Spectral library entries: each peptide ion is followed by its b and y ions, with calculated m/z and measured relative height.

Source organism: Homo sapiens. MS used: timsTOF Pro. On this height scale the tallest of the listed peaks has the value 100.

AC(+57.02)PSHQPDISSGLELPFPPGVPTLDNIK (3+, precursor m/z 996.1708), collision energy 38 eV
'575.827': 82 (y11^2)
'697.888': 100 (y13^2)
'754.430': 71 (y14^2)
'800.451': 34 (y7)
'956.541': 24 (y9)
'1093.473': 30 (b10)
'1094.031': 30 (b21^2)
'1150.647': 54 (y11)
'1249.623': 98 (b24^2)
'1297.715': 36 (y12)

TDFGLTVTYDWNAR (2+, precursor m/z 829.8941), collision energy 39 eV
'246.156': 9 (y2)
'364.150': 21 (b3)
'421.172': 33 (b4)
'534.256': 48 (b5)
'546.278': 31 (y4)
'635.304': 20 (b6)
'661.305': 53 (y5)
'734.372': 16 (b7)
'824.369': 58 (y6)
'835.420': 5 (b8)
'925.416': 100 (y7)
'1024.485': 47 (y8)
'1113.510': 9 (b10)
'1125.532': 61 (y9)
'1238.616': 5 (y10)
'1295.638': 18 (y11)
'1442.706': 4 (y12)

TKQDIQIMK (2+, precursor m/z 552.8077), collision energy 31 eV
'230.150': 31 (b2)
'278.153': 42 (y2)
'358.208': 37 (b3)
'391.237': 73 (y3)
'473.235': 43 (b4)
'519.296': 42 (y4)
'586.320': 34 (b5)
'632.380': 42 (y5)
'714.378': 20 (b6)
'747.407': 100 (y6)
'827.462': 6 (b7)
'875.466': 45 (y7)
'958.503': 45 (b8)
'1003.560': 10 (y8)